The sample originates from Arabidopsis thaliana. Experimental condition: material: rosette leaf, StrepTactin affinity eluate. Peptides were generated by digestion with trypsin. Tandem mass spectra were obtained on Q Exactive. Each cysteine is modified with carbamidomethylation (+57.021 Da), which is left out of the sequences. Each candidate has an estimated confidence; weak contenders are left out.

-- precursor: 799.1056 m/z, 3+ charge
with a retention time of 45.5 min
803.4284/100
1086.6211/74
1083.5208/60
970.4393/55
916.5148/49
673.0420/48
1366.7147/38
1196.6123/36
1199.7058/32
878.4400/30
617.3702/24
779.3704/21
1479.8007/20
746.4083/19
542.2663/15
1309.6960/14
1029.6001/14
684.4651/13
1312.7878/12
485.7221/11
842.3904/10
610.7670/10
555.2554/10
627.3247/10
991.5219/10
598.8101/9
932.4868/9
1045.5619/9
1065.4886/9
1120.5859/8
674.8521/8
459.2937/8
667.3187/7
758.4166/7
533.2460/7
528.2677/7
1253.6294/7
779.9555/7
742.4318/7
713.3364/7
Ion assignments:
| m/z | ion |
|---|---|
| 459.2937 | y5 |
| 617.3702 | y7 +GT |
| 746.4083 | y8 +E |
| 803.4284 | y9 +G |
| 916.5148 | y10 +I |
| 1029.6001 | y11 +L |
| 1086.6211 | y12 +G |
| 1199.7058 | y13 +L |
| 1312.7878 | y14 +L |
| 713.3364 | b7 |
| 842.3904 | b8 +E |
| 970.4393 | b9 +Q |
| 485.7221 | b9 2+ |
| 1083.5208 | b10 +I |
| 542.2663 | b10 2+ |
| 1196.6123 | b11 +L |
| 598.8101 | b11 2+ |
| 1309.6960 | b12 +L |
| 1366.7147 | b13 +G |
| 1479.8007 | b14 +L |
| 674.8521 | b13-H2O 2+ |
| 1045.5619 | b21-NH3 2+ |
Likeliest peptide: GHNFVGTEQILLGLIGEGTGIAAK [secure]
Elemental formula: C107H175N29O33; Calculated monoisotopic mass: 2394.2907 Da; Cleavages seen: 12 of 23; Order not fixed by the main ion series: G1-T7, G18-T19, G20-K24